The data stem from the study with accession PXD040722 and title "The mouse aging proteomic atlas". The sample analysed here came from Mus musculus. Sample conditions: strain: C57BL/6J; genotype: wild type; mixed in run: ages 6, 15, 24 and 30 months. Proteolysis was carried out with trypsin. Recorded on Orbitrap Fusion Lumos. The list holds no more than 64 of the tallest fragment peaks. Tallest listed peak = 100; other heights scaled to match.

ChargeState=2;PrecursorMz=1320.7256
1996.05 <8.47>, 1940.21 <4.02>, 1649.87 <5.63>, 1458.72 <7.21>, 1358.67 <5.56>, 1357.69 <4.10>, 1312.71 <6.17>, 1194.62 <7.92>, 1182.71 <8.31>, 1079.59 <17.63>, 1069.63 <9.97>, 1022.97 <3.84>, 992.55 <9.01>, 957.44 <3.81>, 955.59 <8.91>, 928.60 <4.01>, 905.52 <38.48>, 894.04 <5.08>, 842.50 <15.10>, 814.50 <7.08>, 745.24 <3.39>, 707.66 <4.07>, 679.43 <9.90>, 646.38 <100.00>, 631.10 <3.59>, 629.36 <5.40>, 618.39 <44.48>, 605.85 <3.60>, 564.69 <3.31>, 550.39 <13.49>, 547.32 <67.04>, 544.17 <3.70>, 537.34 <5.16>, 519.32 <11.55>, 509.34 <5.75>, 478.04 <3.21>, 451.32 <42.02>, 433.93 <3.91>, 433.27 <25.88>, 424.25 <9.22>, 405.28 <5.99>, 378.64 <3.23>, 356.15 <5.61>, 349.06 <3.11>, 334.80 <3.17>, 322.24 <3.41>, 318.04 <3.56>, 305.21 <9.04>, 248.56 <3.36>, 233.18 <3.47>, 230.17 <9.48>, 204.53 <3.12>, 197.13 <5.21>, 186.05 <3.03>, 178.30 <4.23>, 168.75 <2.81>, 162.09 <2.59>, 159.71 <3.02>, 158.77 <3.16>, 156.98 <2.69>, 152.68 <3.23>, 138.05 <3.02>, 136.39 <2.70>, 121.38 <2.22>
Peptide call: [+304.2071]-QNVPVINITYDSSPEEVK[+304.2071], 0.99
Modifications: a TMTpro tag on the N-terminus and a TMTpro tag on K18 | Molecular formula: C105[13C]14H192N24[15N]4O38 | Intensity explained: 77% | Backbone bonds with an ion: 15 of 17 | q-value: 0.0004 | Neutral mass: 2639.437 Da | Order not shown by the fragments: P4-V5, P14-E15
Assigned peaks: b3 (646.38), b2 (547.32), a3 (618.39), y1 (451.32), y5 (905.52), b1 (433.27), y7 (1079.59), b5 (842.50), y2 (550.39), a2 (519.32), b7 (1069.63), y3 (679.43), int. PVIN (424.25), cleaved tag (305.21), y6 (992.55), b6 (955.59), b8 (1182.71), y8 (1194.62), y10 (1458.72), a5 (814.50), a1 (405.28), int. PEE (356.15), b3-NH3 (629.36), int. VP (197.13), int. PVINI (537.34), y9 (1357.69)